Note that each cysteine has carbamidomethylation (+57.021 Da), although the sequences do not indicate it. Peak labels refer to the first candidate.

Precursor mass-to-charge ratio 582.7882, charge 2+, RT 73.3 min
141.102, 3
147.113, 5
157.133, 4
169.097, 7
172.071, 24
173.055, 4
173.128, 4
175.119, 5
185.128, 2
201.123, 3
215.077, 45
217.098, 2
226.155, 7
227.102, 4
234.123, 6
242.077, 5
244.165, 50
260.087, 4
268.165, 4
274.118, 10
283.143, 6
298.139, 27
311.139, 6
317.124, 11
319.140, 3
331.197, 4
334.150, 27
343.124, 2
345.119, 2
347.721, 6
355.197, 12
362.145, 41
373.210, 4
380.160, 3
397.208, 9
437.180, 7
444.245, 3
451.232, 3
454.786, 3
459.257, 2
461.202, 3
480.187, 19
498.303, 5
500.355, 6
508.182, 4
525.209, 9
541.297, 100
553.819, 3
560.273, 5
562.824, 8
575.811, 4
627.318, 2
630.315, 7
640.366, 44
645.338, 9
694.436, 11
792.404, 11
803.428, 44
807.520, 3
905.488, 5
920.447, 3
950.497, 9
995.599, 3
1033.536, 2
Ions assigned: 147.113 y1 +K, 244.165 y2 +P, 373.210 y3 +E, 444.245 y4 +A, 541.297 y5 +P, 640.366 y6 +V, 803.428 y7 +Y, 950.497 y8 +F, 215.077 b2 +(+43.01)-GN, 362.145 b3 +F, 525.209 b4 +Y, 226.155 y2-H2O, 355.197 y3-H2O, 345.119 b3-NH3, 508.182 b4-NH3, 334.150 a3, 141.102 int(PA-CO), 169.097 int(PA), 227.102 int(EP), 268.165 int(VPA), 283.143 int(FY-CO), 298.139 int(PAE), 311.139 int(FY), 397.208 int(VPAE)
Peptide candidates:
#1 (+43.01)-GNFYVPAEPK (prob. 0.99)
Mods: carbamylation on the N-terminus
Theoretical neutral mass: 1163.5611 Da
Source protein: Large ribosomal subunit protein uL30 (RPL7, P18124)
Position in protein: 79-88
Organism: Homo sapiens
Order taken from the database: G1-N2

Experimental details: The sample comes from Homo sapiens. Recorded for this sample: strain: NB4; material: cells; medium: RPMI-1640; method: label-free nanoLC-MS/MS, Q Exactive, Top10 HCD. Peptides were fragmented with HCD.